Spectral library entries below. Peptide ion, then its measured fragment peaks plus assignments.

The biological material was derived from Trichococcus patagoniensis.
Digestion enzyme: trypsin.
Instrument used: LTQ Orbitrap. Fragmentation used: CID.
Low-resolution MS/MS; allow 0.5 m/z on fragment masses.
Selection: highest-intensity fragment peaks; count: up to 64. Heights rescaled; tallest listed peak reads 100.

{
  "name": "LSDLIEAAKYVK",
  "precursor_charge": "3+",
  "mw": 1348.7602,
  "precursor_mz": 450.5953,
  "mzs": [155.24, 166.29, 172.90, 175.35, 186.13, 194.19, 200.81, 212.19, 262.17, 267.09, 317.40, 321.86, 323.20, 338.99, 348.08, 349.00, 359.32, 360.75, 365.73, 385.41, 389.87, 390.83, 393.20, 402.12, 404.81, 406.45, 411.21, 414.08, 415.28, 416.15, 422.13, 428.54, 432.10, 433.21, 434.17, 435.31, 438.86, 441.21, 461.20, 517.56, 518.67, 523.38, 524.16, 541.85, 558.09, 566.23, 571.22, 575.25, 575.98, 576.99, 579.01, 583.59, 588.65, 604.22, 609.12, 609.93, 615.12, 618.85, 620.47, 623.91, 670.99, 679.37, 751.63, 808.26],
  "intensities": [2, 2, 2, 1, 1, 7, 10, 8, 2, 2, 1, 2, 1, 1, 2, 3, 1, 2, 5, 1, 1, 1, 2, 1, 3, 1, 1, 2, 1, 1, 5, 3, 11, 4, 2, 1, 3, 7, 4, 5, 1, 7, 1, 1, 2, 3, 1, 100, 20, 3, 1, 6, 1, 1, 1, 4, 1, 96, 2, 32, 1, 3, 1, 6],
  "ion": ["", "", "", "", "", "", "b_2", "", "", "", "", "", "", "", "", "", "", "", "", "", "", "", "", "", "y_7^2+", "", "", "", "", "", "", "", "", "", "", "", "", "", "y_8^2+", "", "", "", "", "", "", "", "", "y_10^2+", "", "", "", "", "", "", "", "", "", "y_11^2+", "", "", "", "y_6", "", "y_7"]
}
Posterior probability: 99%

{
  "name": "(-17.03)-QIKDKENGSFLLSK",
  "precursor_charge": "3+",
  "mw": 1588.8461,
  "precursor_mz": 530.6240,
  "mzs": [226.13, 233.84, 236.79, 340.84, 343.99, 347.39, 357.41, 383.05, 399.31, 403.43, 423.09, 424.14, 456.35, 460.73, 469.93, 470.75, 471.47, 479.25, 486.61, 487.63, 488.30, 490.91, 498.98, 512.12, 513.16, 516.80, 518.94, 519.83, 521.44, 544.29, 557.90, 561.65, 567.44, 572.41, 579.36, 589.24, 596.05, 608.34, 613.22, 622.35, 638.25, 643.02, 656.35, 670.64, 678.45, 687.35, 694.41, 703.60, 707.86, 708.51, 722.58, 733.70, 751.39, 816.51, 822.25, 839.69, 880.07, 889.06, 927.58, 947.48, 976.97, 1062.65, 1189.96, 1227.66],
  "intensities": [20, 27, 29, 51, 25, 26, 14, 15, 17, 17, 17, 14, 71, 26, 28, 38, 16, 16, 20, 24, 13, 20, 17, 100, 80, 22, 60, 16, 43, 26, 17, 17, 28, 25, 20, 15, 30, 14, 17, 27, 24, 35, 32, 22, 19, 32, 15, 15, 25, 15, 14, 25, 27, 29, 21, 24, 17, 27, 24, 14, 46, 23, 20, 16],
  "ion": ["", "", "", "", "", "y_3", "", "", "", "", "", "", "y_12^3+", "", "", "", "", "", "", "", "", "", "", "", "", "", "", "", "", "", "", "y_10^2+", "", "", "b_5-NH3", "y_5-H2O", "", "", "", "b_11^2+", "", "", "", "", "", "", "y_6", "", "", "", "b_13^2+", "", "y_7", "", "", "", "", "", "", "", "", "", "", ""]
}
Posterior probability: 95%

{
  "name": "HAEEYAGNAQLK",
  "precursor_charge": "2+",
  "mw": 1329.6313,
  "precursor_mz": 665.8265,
  "mzs": [209.07, 260.22, 320.15, 338.11, 377.47, 388.29, 438.92, 449.14, 467.21, 472.11, 527.53, 528.66, 551.19, 568.31, 573.21, 575.14, 583.99, 592.60, 597.55, 602.04, 603.59, 605.41, 613.29, 620.15, 628.69, 630.21, 646.81, 647.71, 648.53, 653.06, 654.49, 657.03, 683.23, 701.09, 702.28, 753.64, 766.89, 806.20, 864.25, 865.25, 872.49, 873.53, 925.61, 943.13, 943.94, 960.27, 976.27, 992.44, 993.27, 994.24, 1053.47, 1071.16, 1072.44, 1104.28, 1105.46, 1122.26, 1123.35, 1156.19, 1184.16, 1185.29, 1192.81, 1193.42, 1194.33, 1203.24],
  "intensities": [24, 5, 24, 5, 4, 6, 4, 5, 15, 12, 6, 4, 6, 3, 11, 5, 4, 10, 4, 6, 14, 3, 6, 4, 6, 34, 4, 8, 15, 9, 4, 98, 4, 51, 8, 3, 4, 4, 41, 6, 3, 4, 6, 12, 3, 4, 4, 4, 50, 6, 5, 25, 7, 16, 7, 100, 41, 4, 15, 12, 3, 42, 9, 6],
  "ion": ["b_2", "", "b_3-H2O", "b_3", "", "", "a_4", "b_4-H2O", "b_4", "b_9^2+", "", "", "", "", "y_5", "", "", "b_11^2+", "", "a_5", "", "", "", "", "", "y_6", "", "", "", "", "", "precursor-H2O^2+", "", "y_7 or b_6", "", "", "", "", "y_8", "y_8 isotope", "", "", "", "b_9", "b_9 isotope", "", "y_9-NH3", "", "y_9", "y_9 isotope", "", "b_10", "", "y_10-H2O", "", "y_10", "y_10 isotope", "", "b_11", "b_11 isotope", "", "y_11", "y_11 isotope", ""]
}
Posterior probability: 99%

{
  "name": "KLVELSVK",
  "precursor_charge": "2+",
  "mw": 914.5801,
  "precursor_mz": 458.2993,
  "mzs": [147.15, 176.22, 186.17, 197.18, 200.87, 212.88, 216.15, 224.84, 293.95, 313.30, 326.33, 327.23, 341.13, 352.51, 358.30, 360.40, 361.39, 368.40, 377.41, 384.13, 395.93, 397.58, 403.85, 406.01, 412.02, 414.16, 414.88, 422.38, 430.43, 436.01, 439.47, 440.14, 441.22, 443.39, 444.31, 446.24, 449.55, 450.29, 452.03, 466.84, 510.00, 555.72, 557.36, 564.04, 571.59, 574.29, 575.02, 586.91, 620.98, 641.48, 655.33, 656.26, 669.91, 674.28, 675.25, 687.16, 702.28, 733.99, 751.73, 769.20, 770.57, 784.70, 787.36, 788.31],
  "intensities": [5, 2, 2, 4, 2, 9, 6, 6, 3, 3, 3, 3, 4, 3, 3, 3, 3, 2, 3, 3, 2, 3, 2, 3, 3, 3, 4, 6, 3, 2, 4, 51, 7, 2, 3, 11, 100, 14, 4, 3, 4, 2, 3, 2, 3, 3, 11, 2, 4, 3, 3, 5, 3, 64, 4, 2, 26, 3, 4, 16, 2, 2, 82, 12],
  "ion": ["", "", "", "", "", "", "", "", "", "", "", "", "b_3", "", "", "", "", "", "", "", "", "", "", "", "", "", "", "", "", "", "", "", "", "", "", "y_4", "precursor-H2O^2+", "", "", "", "", "", "", "", "", "", "y_5", "", "", "", "", "y_6-H2O", "", "y_6", "y_6 isotope", "", "", "", "", "b_7", "", "", "y_7", "y_7 isotope"]
}
Posterior probability: 98%

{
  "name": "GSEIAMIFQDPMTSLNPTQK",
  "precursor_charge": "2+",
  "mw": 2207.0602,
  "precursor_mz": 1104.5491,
  "mzs": [390.67, 455.19, 473.43, 565.76, 587.21, 635.98, 665.26, 673.99, 684.20, 700.10, 701.94, 778.12, 787.42, 814.97, 821.60, 831.08, 846.53, 848.89, 888.49, 911.10, 916.55, 924.27, 928.12, 959.27, 974.05, 976.75, 977.36, 978.01, 1002.74, 1073.21, 1077.52, 1086.18, 1087.57, 1090.99, 1092.33, 1114.40, 1115.89, 1124.53, 1133.10, 1135.51, 1147.31, 1205.62, 1208.33, 1214.47, 1231.50, 1266.73, 1297.18, 1320.20, 1342.59, 1359.50, 1361.86, 1421.03, 1471.89, 1506.51, 1511.83, 1526.58, 1602.77, 1603.37, 1619.45, 1621.49, 1700.33, 1735.06, 1735.76, 1750.49],
  "intensities": [7, 21, 27, 12, 31, 9, 11, 8, 8, 18, 13, 17, 14, 7, 11, 19, 11, 18, 8, 7, 7, 20, 8, 15, 9, 55, 10, 17, 7, 7, 17, 12, 8, 21, 12, 11, 36, 10, 8, 9, 7, 10, 7, 18, 54, 26, 8, 16, 8, 19, 12, 27, 14, 100, 15, 13, 15, 8, 9, 37, 18, 59, 45, 18],
  "ion": ["", "y_4-H2O", "", "", "y_5", "", "", "a_7", "b_7-H2O", "y_6", "b_7", "", "y_7", "", "", "b_8-H2O", "", "", "y_8", "y_16^2+", "", "", "", "b_9-H2O", "", "", "b_9", "", "", "", "", "", "", "", "b_10", "", "", "", "", "", "", "", "", "y_11-NH3", "y_11", "", "", "b_12", "y_12-NH3", "y_12", "", "", "", "y_13", "", "", "", "b_15-H2O", "y_14", "b_15", "", "", "b_16", "y_15"]
}
Posterior probability: 99%